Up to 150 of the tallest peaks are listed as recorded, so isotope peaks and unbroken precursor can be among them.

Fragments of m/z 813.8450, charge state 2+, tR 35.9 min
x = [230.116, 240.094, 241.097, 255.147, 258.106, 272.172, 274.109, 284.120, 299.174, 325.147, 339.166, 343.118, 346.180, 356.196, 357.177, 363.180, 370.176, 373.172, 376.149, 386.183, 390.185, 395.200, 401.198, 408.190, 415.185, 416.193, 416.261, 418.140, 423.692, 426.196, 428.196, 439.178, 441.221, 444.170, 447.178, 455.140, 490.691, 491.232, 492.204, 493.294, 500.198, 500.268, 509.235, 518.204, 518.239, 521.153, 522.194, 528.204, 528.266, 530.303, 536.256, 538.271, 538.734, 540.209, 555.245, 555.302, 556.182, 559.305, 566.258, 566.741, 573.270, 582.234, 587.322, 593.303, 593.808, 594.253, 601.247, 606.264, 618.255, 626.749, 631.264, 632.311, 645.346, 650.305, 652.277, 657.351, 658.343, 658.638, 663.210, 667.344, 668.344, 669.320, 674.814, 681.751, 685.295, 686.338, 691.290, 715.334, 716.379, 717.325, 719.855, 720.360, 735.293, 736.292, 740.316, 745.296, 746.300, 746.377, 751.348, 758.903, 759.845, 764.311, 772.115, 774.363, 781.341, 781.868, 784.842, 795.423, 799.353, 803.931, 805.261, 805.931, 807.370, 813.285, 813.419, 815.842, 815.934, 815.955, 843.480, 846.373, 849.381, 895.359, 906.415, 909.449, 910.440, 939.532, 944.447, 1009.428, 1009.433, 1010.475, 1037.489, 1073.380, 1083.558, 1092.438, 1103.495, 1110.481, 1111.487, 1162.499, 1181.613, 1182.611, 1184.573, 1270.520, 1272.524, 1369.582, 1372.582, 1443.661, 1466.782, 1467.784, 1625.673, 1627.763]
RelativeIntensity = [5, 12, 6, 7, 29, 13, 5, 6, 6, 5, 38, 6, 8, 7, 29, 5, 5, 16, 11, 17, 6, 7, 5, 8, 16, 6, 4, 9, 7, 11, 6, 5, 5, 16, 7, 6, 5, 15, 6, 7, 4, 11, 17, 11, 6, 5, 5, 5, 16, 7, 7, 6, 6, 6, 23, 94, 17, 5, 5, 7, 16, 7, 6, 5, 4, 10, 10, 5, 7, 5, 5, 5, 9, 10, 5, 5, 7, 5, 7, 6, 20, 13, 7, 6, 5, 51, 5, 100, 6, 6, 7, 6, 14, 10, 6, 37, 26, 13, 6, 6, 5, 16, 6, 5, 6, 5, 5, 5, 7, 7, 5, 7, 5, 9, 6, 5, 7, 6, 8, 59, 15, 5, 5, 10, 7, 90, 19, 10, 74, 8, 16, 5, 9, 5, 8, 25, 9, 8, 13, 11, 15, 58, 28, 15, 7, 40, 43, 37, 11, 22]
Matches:
1. EQVC[Carbamidomethyl]TYMC[Carbamidomethyl]PWPR (confidence 0.99)
Modified residues: carbamidomethylation on C4 and carbamidomethylation on C8; Chemical formula: C70H103N19O20S3; Share of listed intensity explained: 33%; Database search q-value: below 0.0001; Source protein: Polyferredoxin protein fixG (fixG, A0A0H3C861); Observed mass: 1625.675 Da; Residues whose order the peaks leave open: E1-Q2, P9-W10, P11-R12
Identified fragments: 715.334 -> y5 | 555.302 -> y4 | 1009.433 -> y7 | 846.373 -> y6 | 1270.520 -> y9 | 339.166 -> b3-18 | 357.177 -> b3 | 258.106 -> b2 | 1110.481 -> y8 | 444.170 -> int(C[Carbamidomethyl]PW) | 415.185 -> y6-17^2+ | 1369.582 -> y10 | 272.172 -> y2 | 240.094 -> b2-18 | 1111.487 -> y8 13C | 255.147 -> y2-17 | 423.692 -> y6^2+ | 618.255 -> b5 | 538.271 -> y4-17 | 740.316 -> y11-18^2+ | 455.140 -> int(YMC[Carbamidomethyl]) | 626.749 -> y9-18^2+ | 685.295 -> y10^2+ | 441.221 -> y3-17 | 230.116 -> a2

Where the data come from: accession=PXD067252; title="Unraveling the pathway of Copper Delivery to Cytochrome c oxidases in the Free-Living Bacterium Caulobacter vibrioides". The origin of the sample is Caulobacter vibrioides NA1000. Recorded for this sample: strain: NA1000; material: whole cells. Proteins were digested with trypsin. The data come from timsTOF Pro.